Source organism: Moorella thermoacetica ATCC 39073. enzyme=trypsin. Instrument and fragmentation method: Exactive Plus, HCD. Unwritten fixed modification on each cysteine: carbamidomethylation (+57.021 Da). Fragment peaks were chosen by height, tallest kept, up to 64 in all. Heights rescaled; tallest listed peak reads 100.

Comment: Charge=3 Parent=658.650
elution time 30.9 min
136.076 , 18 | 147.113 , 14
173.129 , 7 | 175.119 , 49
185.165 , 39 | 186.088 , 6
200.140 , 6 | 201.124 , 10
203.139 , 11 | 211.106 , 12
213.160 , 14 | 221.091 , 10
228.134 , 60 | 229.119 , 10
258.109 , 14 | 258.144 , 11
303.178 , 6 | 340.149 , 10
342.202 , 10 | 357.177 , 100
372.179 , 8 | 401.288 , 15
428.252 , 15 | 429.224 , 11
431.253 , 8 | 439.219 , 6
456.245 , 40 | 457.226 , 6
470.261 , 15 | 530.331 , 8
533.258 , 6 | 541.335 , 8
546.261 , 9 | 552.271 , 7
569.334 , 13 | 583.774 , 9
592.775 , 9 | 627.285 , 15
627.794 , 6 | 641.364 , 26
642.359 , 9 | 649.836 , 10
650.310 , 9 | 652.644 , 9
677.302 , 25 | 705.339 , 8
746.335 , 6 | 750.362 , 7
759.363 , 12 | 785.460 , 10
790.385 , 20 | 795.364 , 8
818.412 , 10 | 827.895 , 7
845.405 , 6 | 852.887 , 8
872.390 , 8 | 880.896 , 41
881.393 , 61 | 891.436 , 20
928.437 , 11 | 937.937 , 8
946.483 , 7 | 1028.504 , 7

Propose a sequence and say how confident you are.
YGVHGMTVTHTLGCGQQK 0.99

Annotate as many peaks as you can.
136.076: immonium Y | 147.113: y1 | 221.091: b2 | 258.144: y2-NH3 | 429.224: a4 | 457.226: b4 | 533.258: b10-H2O^2+ | 583.774: b11-H2O^2+ | 592.775: b11^2+ | 652.644: prec-H2O^3+ | 677.302: y6 | 746.335: b7 | 750.362: y14-H2O^2+ | 759.363: y14^2+ | 790.385: y7 | 827.895: y15^2+ | 845.405: b8 | 891.436: y8 | 928.437: b9-H2O | 1028.504: y9

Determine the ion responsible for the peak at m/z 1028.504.
At m/z 1028.504 the ion is y9, which denotes the last 9 residues (HTLGCGQQK), charge 1+.

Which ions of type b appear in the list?
b2, b4, b7, b8 and b11.